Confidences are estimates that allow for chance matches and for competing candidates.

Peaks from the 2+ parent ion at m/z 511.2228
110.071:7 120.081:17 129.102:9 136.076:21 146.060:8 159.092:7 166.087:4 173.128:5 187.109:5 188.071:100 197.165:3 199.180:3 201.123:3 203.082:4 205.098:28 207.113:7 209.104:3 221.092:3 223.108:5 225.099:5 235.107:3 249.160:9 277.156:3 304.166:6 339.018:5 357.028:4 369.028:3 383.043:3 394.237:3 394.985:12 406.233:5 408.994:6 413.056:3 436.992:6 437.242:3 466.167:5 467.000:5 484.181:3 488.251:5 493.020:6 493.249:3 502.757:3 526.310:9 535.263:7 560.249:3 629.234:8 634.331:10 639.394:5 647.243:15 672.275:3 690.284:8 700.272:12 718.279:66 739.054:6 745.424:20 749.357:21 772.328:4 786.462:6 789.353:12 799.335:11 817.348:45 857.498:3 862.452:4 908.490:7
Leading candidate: HSDGSYAVW
Estimated probability: 0.99
Modifications: none; Formula: C46H60N12O15; Theoretical neutral mass: 1020.4301 Da; Cleavages seen: 5 of 8; Protein: Lethal(2) giant larvae protein homolog 1 (LLGL1, Q15334); Observed mass: 1020.431 Da; Residues whose order the peaks leave open: H1-S2, D3-S5
Explained peaks: 205.098 y1 +W, 304.166 y2 +V, 225.099 b2 +HS, 484.181 b5 +DGS, 647.243 b6 +Y, 718.279 b7 +A, 817.348 b8 +V, 466.167 b5-H2O, 629.234 b6-H2O, 700.272 b7-H2O, 799.335 b8-H2O, 690.284 a7, 789.353 a8, 110.071 imm(H), 136.076 imm(Y), 159.092 imm(W)

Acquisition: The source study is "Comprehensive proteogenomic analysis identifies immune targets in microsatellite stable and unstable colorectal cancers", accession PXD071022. The biological source of the sample is Homo sapiens. Data were acquired on peptides that had not been treated with a protease. Note that the instrument was Orbitrap Ascend.